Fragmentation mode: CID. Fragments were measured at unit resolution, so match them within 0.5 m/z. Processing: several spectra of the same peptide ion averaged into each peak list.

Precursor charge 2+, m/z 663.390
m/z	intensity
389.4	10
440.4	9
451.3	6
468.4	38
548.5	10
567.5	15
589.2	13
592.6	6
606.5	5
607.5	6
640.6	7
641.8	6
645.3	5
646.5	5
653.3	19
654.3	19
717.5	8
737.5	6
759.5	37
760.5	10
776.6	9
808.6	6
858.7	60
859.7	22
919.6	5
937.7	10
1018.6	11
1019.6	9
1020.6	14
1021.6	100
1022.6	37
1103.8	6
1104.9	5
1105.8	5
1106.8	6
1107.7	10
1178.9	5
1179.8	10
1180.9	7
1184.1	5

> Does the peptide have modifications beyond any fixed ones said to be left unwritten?
Yes, modified as follows: an iTRAQ 8-plex tag on the N-terminus.

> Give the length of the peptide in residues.
Peptide length = 9 residues.

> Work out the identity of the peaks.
{"389.4": "y3", "440.4": "a1", "468.4": "b1", "567.5": "b2", "606.5": "b3-H2O", "607.5": "b3-NH3", "737.5": "b4", "759.5": "y7", "760.5": "y7 13C", "808.6": "b5", "858.7": "y8", "859.7": "y8 13C", "919.6": "b6-H2O", "937.7": "b6"}

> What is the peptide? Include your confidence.
(itraq8)-YVGLAETIR (almost certain, 98%)

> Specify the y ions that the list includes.
y3, y7 and y8.

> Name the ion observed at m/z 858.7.
Peak at m/z 858.7, assigned y8: the last 8 residues (VGLAETIR), charge 1+.